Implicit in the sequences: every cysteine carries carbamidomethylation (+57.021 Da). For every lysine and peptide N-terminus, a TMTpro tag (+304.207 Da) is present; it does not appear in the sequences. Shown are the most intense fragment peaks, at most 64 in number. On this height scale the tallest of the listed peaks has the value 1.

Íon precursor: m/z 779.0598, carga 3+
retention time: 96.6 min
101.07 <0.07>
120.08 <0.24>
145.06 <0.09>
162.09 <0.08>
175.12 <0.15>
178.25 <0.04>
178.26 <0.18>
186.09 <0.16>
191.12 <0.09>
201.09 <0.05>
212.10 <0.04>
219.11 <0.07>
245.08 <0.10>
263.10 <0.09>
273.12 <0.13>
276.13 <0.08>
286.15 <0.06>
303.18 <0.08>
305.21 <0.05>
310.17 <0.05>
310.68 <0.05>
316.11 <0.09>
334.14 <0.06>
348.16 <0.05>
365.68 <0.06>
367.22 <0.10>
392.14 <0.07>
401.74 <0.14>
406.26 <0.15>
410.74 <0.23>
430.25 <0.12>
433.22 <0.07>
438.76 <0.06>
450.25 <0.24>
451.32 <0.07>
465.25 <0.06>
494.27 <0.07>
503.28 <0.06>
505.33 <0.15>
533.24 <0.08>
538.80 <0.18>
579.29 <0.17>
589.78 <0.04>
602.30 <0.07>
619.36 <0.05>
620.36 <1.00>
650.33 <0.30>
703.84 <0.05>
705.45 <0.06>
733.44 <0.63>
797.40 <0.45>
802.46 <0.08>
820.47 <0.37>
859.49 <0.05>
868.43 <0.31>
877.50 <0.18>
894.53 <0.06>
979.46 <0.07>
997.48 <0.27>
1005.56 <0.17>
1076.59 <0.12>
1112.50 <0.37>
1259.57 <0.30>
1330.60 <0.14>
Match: TVDLSGQAFDEAFAEFQR [99%]
Modified residues: only the fixed ones
Explained intensity: 79%
Backbone bonds with an ion: 17 of 17
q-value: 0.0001
Protein match: Myomesin-1 (Myom1, Q62234)
Location: 1525-1542
Organism: Mus musculus
Precursor neutral mass: 2334.158 Da
What each peak is: 101.07 = imm. Q, 120.08 = imm. F, 145.06 = int SG, 175.12 = y1+, 186.09 = int GQ, 191.12 = int AF-CO, 201.09 = int EA, 219.11 = int AF, 245.08 = int DE, 263.10 = int FD, 273.12 = int SGQ, 276.13 = int FQ, 286.15 = y2-NH3+, 303.18 = y2+, 305.21 = tag ion, 316.11 = int DEA, 334.14 = int AFD, 348.16 = int EAF, 392.14 = int FDE, 406.26 = b1+, 433.22 = y3-NH3+, 450.25 = y3+, 505.33 = b2+, 579.29 = y4+, 620.36 = b3+, 650.33 = y5+, 705.45 = a4+, 733.44 = b4+, 797.40 = y6+, 802.46 = b5-H2O+, 820.47 = b5+, 859.49 = b6-H2O+, 868.43 = y7+, 877.50 = b6+, 979.46 = y8-H2O+, 997.48 = y8+, 1005.56 = b7+, 1076.59 = b8+, 1112.50 = y9+, 1259.57 = y10+, 1330.60 = y11+

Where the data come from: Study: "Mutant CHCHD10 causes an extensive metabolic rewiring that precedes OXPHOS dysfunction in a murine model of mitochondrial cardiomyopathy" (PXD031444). Sampled organism(s): Mus musculus. Experimental condition: material: heart. The proteins had been digested by trypsin. Instrument used: Orbitrap Fusion Lumos. Fragmentation used: HCD.